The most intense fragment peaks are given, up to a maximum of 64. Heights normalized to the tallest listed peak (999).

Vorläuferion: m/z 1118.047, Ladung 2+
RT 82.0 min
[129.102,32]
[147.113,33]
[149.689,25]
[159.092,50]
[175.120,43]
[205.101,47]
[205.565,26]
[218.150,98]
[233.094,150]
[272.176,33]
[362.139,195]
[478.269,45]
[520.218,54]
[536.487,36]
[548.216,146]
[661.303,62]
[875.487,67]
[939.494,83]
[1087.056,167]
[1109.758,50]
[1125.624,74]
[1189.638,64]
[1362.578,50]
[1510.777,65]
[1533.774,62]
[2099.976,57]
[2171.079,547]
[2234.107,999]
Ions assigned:
| m/z | ion |
|---|---|
| 147.113 | y1 |
| 218.150 | y2 |
| 478.269 | y4 |
| 939.494 | y8 |
| 1189.638 | y10 |
| 233.094 | b2 |
| 362.139 | b3 |
| 548.216 | b4 |
| 661.303 | b5 |
| 129.102 | y1-H2O |
| 205.101 | a2 |
| 159.092 | Imm-W |
Top candidate: TMEWIEQQHLNSFLM[Oxidation]IAK
ID confidence: almost certain, 99%
Mods: oxidation on M15
Molecular formula: C100H155N25O29S2
Calculated monoisotopic mass: 2234.0864 Da
Bonds covered: 9 of 17
Precursor neutral mass: 2234.079 Da
Stretches of unproven order: T1-M2, E6-Q8, H9-L10, N11-L14, M15-I16

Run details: In terms of species, the sample is from Drosophila melanogaster. The sample: strain: w1118; material: sperm from seminal vesicles; time: 7 days old; medium: cornmeal medium. Peptides were generated by digestion with trypsin. Recorded on Q Exactive.